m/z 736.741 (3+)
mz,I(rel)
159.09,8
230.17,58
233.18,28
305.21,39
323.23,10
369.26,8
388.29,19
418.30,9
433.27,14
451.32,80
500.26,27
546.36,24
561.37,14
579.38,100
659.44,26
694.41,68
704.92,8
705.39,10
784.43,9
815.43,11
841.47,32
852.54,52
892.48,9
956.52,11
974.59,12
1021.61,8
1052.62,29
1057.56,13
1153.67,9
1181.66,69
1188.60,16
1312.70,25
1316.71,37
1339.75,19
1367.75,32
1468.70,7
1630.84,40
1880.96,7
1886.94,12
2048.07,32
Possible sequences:
1. [+304.2071]-K[+304.2071]DAEEWFN[+0.9840]QK[+304.2071]	99%
Modifications: a TMTpro tag on the N-terminus, a TMTpro tag on K1, deamidation on N8 and a TMTpro tag on K10; Chemical formula: C82[13C]21H157N17[15N]6O29; Calculated monoisotopic mass: 2207.2044 Da; Bonds covered: 8 of 9; Source protein: Keratin, type I cytoskeletal 10 (Krt10, P02535); Position in protein: 332-341; Organism: Mus musculus; Observed mass: 2207.201 Da; Residues whose order the peaks leave open: A3-E4
Peak labels: y2 579.38 | y1 451.32 | b5 1181.66 | y3 694.41 | b2 852.54 | tag ion 305.21 | b6 1367.75 | y4 841.47 | b4 1052.62 | a6 1339.75 | y2-H2O 561.37 | b8++ 815.43 | a5 1153.67 | immonium W 159.09 | b1++ 369.26

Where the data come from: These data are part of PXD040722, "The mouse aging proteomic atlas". The material is from Mus musculus. Tissue pulverised in liquid nitrogen; whole-tissue lysate in Laemmli buffer or low-soluble fraction after SDS/water washes; S-Trap trypsin digestion, TMT16plex labelling, high-pH RP fractionation; nano-LC C18 on Orbitrap Fusion Lumos, positive DDA. Enzyme: trypsin. The experiment used Orbitrap Fusion Lumos as its mass spectrometer.